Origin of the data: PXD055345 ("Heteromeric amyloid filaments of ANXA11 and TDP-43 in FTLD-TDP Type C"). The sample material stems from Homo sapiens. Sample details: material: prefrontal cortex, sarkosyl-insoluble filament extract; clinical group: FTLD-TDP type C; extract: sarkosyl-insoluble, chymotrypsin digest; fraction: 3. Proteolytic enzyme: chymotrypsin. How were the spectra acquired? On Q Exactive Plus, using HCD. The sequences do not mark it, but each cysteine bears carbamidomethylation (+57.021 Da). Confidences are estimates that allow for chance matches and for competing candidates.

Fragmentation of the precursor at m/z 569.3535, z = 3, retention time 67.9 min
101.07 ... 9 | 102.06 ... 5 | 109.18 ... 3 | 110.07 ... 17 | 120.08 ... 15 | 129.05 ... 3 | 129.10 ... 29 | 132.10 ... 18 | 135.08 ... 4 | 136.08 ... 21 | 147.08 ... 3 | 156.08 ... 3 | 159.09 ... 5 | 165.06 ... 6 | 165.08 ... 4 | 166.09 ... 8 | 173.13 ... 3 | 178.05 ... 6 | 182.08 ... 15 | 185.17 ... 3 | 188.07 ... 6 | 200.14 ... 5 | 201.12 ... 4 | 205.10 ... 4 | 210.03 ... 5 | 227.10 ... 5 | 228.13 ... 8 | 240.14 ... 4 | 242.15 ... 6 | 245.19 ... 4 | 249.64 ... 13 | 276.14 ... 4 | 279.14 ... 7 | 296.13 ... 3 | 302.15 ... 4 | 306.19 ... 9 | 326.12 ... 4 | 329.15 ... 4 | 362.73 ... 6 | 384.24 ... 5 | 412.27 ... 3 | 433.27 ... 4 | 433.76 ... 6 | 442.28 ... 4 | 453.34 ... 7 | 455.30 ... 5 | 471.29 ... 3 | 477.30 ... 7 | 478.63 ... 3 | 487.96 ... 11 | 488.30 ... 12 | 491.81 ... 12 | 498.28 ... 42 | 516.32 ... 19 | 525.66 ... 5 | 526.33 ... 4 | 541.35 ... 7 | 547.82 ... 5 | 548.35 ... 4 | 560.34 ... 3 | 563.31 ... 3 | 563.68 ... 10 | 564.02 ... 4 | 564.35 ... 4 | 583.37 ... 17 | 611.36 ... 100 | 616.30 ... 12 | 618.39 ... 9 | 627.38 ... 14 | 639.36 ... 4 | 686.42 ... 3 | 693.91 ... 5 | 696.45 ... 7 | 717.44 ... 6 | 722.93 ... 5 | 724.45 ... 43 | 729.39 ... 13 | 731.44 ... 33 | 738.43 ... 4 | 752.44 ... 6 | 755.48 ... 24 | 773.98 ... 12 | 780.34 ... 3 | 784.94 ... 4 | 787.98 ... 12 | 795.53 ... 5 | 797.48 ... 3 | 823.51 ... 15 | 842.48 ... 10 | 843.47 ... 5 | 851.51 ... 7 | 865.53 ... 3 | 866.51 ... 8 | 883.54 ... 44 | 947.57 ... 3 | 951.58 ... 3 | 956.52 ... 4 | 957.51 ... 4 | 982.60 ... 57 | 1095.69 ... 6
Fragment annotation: 132.10: y1, 245.19: y2, 471.29: y4, 627.38: y5, 755.48: y6, 883.54: y7, 442.28: y7^2, 982.60: y8, 491.81: y8^2, 1095.69: y9, 548.35: y9^2, 384.24: b3, 498.28: b4, 249.64: b4^2, 611.36: b5, 306.19: b5^2, 724.45: b6, 362.73: b6^2, 823.51: b7, 412.27: b7^2, 951.58: b8, 618.39: b10^2, 731.44: b12^2, 787.98: b13^2, 865.53: y7-H2O, 866.51: y7-NH3, 433.27: y7-H2O^2, 433.76: y7-NH3^2, 722.93: b12-NH3^2, 583.37: a5, 696.45: a6, 563.68: precursor-NH3^3, 200.14: int. NI-CO, 227.10: int. PE, 228.13: int. NI, 101.07: Q immonium, 102.06: E immonium
Possible peptides:
1. RNINLIVQKRPEIL, secure, 99%
Error: +1.4 ppm | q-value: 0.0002 | Residues the ladder does not order: R1-I3, P11-E12